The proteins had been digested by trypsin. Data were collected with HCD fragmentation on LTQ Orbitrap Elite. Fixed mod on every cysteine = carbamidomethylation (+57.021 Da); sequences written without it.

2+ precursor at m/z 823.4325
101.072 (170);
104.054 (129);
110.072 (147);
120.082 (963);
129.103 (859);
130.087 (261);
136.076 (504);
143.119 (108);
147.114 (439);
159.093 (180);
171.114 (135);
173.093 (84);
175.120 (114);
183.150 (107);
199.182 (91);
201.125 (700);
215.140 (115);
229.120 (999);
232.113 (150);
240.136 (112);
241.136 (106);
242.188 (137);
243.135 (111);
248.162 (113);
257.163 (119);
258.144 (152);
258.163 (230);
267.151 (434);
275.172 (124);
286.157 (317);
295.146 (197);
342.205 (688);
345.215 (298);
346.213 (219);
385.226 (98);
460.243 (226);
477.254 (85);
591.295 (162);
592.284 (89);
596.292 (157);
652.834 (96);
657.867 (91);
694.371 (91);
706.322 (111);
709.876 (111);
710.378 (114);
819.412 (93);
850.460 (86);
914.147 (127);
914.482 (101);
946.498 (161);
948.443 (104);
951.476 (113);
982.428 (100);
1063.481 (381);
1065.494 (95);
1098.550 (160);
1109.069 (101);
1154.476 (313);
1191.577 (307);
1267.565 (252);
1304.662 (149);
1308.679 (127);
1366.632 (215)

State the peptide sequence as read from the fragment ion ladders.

Precursor record: m/z 823.4325 | charge 2+ | neutral mass 1644.850 Da.

y series, reading in from the C-terminus, initial value water plus a proton (19.018):
y1 147.114: +128.096 = K
y2 275.172: +128.058 = Q
y3 346.213: +71.041 = A
y4 477.254: +131.041 = M
y5 591.295: +114.041 = N
y6 706.322: +115.027 = D
y7 819.412: +113.090 = L/I
y8 948.443: +129.031 = E
y9 1063.481: +115.038 = D
y10 1191.577: +128.096 = K
y11 1304.662: +113.085 = L/I
Between the last y ion and the whole peptide (MH+): 341.20 = a gap (residues unknown)

b ladder, starting at 1.007 for a proton, read from the N-terminus:
b2 229.120: +228.113 = a gap that may be D + L/I, or E + V, or M + P (this step gives no order)
b3 342.205: +113.085 = L/I

Partial sequence: [gap 228.113]LLKDELDNMAQK. Leu and Ile weigh the same, so both are written L.

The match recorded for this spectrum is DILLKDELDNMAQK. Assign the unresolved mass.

Gap 228.113 -> DI (228.111)
Whole peptide: calculated 1644.839 Da, measured 1644.850.

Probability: 99%
Assigned peaks: 101.072 -> imm(Q) | 104.054 -> imm(M) | 129.103 -> y1-H2O | 130.087 -> y1-NH3 | 147.114 -> y1 | 201.125 -> a2 | 229.120 -> b2 | 257.163 -> y2-H2O | 258.144 -> y2-NH3 | 275.172 -> y2 | 342.205 -> b3 | 346.213 -> y3 | 477.254 -> y4 | 591.295 -> y5 | 596.292 -> y10^2+ | 652.834 -> y11^2+ | 706.322 -> y6 | 819.412 -> y7 | 948.443 -> y8 | 1063.481 -> y9 | 1191.577 -> y10 | 1304.662 -> y11